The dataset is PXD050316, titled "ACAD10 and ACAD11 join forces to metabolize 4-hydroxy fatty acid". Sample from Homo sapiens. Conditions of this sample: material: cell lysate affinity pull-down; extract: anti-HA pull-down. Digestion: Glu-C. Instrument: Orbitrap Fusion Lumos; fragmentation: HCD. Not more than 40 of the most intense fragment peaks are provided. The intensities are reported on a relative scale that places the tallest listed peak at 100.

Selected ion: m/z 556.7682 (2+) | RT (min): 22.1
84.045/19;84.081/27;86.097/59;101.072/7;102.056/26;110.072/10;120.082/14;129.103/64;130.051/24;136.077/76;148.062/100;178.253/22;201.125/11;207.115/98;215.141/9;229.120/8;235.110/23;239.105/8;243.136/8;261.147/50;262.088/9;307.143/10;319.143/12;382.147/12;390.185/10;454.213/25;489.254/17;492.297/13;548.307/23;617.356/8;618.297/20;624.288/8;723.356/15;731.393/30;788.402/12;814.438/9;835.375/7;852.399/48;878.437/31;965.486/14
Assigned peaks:
m/z 148.062: y1
m/z 261.147: y2
m/z 617.356: y5
m/z 731.393: y6
m/z 878.437: y7
m/z 235.110: b2
m/z 382.147: b3
m/z 624.288: b5
m/z 723.356: b6
m/z 852.399: b7
m/z 965.486: b8
m/z 130.051: y1-H2O
m/z 243.136: y2-H2O
m/z 814.438: y7-CH4SO
m/z 788.402: b7-CH4SO
m/z 835.375: b7-NH3
m/z 207.115: a2
m/z 201.125: int. VE-CO
m/z 229.120: int. VE
m/z 262.088: int. M[Oxidation]N
m/z 390.185: int. M[Oxidation]NK
m/z 489.254: int. M[Oxidation]NKV
m/z 84.045: immonium E-H2O
m/z 84.081: immonium K-NH3
m/z 86.097: immonium L/I
m/z 102.056: immonium E
m/z 136.077: immonium Y
Assignment: AYM[Oxidation]NKVELE
Certainty: secure, 99%
Modifications: oxidation on M3
Molecular formula: C48H77N11O17S
Calculated monoisotopic mass: 1111.5220 Da
Mass error: -0.1 ppm
Bond coverage: 7 of 8
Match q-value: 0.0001
Residues whose order the peaks leave open: A1-Y2